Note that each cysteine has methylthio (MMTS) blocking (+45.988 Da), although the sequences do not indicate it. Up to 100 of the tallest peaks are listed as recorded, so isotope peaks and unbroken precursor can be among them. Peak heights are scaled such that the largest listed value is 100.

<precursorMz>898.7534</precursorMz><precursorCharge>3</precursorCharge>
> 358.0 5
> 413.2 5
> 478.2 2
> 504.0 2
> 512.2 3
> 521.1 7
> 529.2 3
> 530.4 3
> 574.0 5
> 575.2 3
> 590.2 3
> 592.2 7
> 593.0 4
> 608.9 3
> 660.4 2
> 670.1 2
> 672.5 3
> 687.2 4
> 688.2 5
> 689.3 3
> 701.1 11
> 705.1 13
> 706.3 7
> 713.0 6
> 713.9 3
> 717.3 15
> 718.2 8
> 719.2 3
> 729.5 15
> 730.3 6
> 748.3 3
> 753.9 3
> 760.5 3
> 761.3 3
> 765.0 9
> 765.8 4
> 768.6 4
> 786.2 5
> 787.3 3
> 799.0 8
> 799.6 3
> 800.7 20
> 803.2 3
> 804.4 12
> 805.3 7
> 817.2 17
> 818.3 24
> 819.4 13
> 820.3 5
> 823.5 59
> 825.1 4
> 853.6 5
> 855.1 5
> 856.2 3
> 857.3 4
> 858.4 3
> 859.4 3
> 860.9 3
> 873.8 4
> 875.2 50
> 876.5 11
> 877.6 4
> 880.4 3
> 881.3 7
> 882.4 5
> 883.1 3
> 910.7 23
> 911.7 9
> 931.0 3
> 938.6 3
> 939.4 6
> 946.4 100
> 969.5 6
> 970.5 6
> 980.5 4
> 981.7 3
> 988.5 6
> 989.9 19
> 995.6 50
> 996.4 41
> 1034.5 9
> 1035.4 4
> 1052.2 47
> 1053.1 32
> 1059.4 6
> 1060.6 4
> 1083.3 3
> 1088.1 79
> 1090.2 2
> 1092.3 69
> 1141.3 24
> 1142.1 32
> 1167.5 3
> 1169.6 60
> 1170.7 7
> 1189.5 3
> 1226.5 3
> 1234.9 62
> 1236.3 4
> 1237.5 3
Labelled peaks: y4 at 478.2, y13^2 at 701.1, y14^2 +G at 729.5, y15^2 +A at 765.0, y16^2 +A at 800.7, y18^2 +AC at 910.7, y20^2 +VA at 995.6, y21^2 +L at 1052.2, b6 at 592.2, b7 +L at 705.1, b8 +V at 804.4, b9 or y17^2 at 875.2, b8 M+1 at 805.3
Best hit: EGGQYGLVAACAAGGQGHAMIVEAYPK (secure)
Modified residues: only the fixed ones | Molecular formula: C116H180N32O36S3 | Theoretical neutral mass: 2693.2400 Da | Error: -0.6 ppm | Share of listed intensity explained: 22% | Cleavages seen: 9 of 26 | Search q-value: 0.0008 | Protein match: Trifunctional enzyme subunit beta, mitochondrial (HADHB, P55084) | Position in protein: 448-474 | Protein's organism: Homo sapiens | Observed mass: 2693.238 Da

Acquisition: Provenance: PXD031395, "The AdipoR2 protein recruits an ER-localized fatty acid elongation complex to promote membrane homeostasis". The study covers Caenorhabditis elegans and Homo sapiens. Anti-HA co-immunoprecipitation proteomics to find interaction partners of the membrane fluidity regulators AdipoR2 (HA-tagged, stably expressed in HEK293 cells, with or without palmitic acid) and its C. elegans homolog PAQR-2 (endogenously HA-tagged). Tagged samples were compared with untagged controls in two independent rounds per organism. Experimental condition: material: whole worms; genotype: HA::PAQR-2 (endogenous tag); extract: anti-HA immunoprecipitate; method: Orbitrap Fusion, CID ion trap. enzyme=trypsin. Dissociation method: CID. Fragment m/z values are accurate only to about 0.5.